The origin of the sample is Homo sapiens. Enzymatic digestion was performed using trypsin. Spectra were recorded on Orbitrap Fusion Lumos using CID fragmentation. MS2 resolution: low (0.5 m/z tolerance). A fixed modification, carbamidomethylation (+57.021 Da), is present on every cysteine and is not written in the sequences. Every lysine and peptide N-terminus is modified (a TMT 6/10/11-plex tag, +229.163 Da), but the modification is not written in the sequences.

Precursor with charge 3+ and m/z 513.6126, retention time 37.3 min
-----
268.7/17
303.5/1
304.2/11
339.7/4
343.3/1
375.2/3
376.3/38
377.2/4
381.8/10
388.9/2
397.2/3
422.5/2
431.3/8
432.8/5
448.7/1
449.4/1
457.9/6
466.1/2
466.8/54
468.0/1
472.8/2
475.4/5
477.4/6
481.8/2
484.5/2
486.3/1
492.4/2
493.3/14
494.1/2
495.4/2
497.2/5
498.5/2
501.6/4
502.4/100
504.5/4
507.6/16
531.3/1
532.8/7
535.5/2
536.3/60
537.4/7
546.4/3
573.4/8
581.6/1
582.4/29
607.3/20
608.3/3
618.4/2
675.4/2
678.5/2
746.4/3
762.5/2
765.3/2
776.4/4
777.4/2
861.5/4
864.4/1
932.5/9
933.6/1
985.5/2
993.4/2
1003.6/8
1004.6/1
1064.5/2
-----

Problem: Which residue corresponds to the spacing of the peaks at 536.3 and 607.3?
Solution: The gap amounts to 71.0; the matching residue is alanine (A) at residue mass 71.0.

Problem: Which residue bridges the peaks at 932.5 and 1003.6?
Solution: The interval measures 71.1 and matches alanine (A), residue mass 71.0.

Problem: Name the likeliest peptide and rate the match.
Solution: LSTSQDAACK
Estimated confidence: 0.99

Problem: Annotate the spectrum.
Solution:
268.7	y2++
304.2	y3++
339.7	y4++
376.3	y1+
377.2	y1+ isotope
397.2	y5++
431.3	b6++
457.9	b7-H2O++
466.8	b7++
493.3	b8-H2O++
502.4	b8++
507.6	precursor-H2O+++
536.3	y2+
537.4	y2+ isotope
573.4	b9-H2O++
582.4	b9++
607.3	y3+
608.3	y3+ isotope
746.4	b5+
776.4	y5-NH3+
777.4	y5-NH3+ isotope
861.5	b6+
932.5	b7+
933.6	b7+ isotope
1003.6	b8+
1004.6	b8+ isotope

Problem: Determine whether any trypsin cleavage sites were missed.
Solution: Missed sites: 0.

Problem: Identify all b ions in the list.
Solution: b5, b6, b7, b8 and b9.

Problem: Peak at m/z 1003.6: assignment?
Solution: Assignment for m/z 1003.6: b8+, i.e. the first 8 residues (LSTSQDAA), charge 1+.